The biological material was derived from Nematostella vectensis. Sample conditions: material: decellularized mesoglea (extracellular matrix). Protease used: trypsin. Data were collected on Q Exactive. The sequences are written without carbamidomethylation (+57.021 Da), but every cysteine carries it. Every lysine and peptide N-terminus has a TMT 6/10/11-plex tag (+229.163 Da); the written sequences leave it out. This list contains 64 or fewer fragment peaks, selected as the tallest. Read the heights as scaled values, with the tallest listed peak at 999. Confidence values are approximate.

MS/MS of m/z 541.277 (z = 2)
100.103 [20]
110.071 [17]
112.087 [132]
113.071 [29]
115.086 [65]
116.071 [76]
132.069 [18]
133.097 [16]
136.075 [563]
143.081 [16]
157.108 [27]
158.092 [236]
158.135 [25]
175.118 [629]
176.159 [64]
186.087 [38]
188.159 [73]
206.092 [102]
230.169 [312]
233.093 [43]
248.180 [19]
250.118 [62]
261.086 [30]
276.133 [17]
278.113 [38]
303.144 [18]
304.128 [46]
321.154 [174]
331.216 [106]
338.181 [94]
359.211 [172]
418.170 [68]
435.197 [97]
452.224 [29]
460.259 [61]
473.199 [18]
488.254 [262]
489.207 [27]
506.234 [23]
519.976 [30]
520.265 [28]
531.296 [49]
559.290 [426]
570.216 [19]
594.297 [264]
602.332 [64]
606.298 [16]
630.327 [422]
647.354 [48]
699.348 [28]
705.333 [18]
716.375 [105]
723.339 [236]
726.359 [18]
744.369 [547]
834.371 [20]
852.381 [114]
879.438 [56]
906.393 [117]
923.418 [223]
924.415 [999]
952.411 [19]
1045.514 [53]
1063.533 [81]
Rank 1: EEAANYR
Est. probability: 99%
Molecular formula: C43[13C]4H73N12[15N]O16
Monoisotopic mass: 1080.5403 Da
Share of listed intensity explained: 67%
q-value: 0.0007
Taxon: Nematostella vectensis
Order not shown by the fragments: none
Fragment assignments: {"112.09": "imm R-NH3", "115.09": "int AA-CO", "136.08": "imm Y", "143.08": "int AA", "157.11": "y1-H2O", "158.09": "y1-NH3", "175.12": "y1", "186.09": "int AN", "230.17": "whole tag", "250.12": "int NY-CO", "278.11": "int NY", "321.15": "y2-NH3", "331.22": "a1", "338.18": "y2", "359.21": "b1", "435.20": "y3-NH3", "452.22": "y3", "460.26": "a2", "488.25": "b2", "506.23": "y4-NH3", "531.30": "a3", "559.29": "b3", "594.30": "y5", "602.33": "a4", "630.33": "b4", "705.33": "y6-H2O", "716.38": "a5", "723.34": "y6", "726.36": "b5-H2O", "744.37": "b5"}